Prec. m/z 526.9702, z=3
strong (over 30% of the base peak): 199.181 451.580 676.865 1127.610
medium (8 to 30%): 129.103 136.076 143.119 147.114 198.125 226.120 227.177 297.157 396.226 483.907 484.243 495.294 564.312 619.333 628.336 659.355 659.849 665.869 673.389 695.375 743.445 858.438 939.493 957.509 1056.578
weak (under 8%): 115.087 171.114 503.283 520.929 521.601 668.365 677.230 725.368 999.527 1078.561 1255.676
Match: unknown

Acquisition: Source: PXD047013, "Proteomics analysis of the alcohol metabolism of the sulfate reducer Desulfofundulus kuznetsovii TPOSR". In terms of species, the sample is from Desulfofundulus sp. TPOSR. Sample conditions: strain: TPOSR (DSM 110707); genome: GCF_011393055.1; material: cells; treatment: lactate (20 mM) as electron donor; time: mid-exponential phase. The protein sample was treated with trypsin for digestion. How were the spectra acquired? On Orbitrap Exploris 480, using HCD.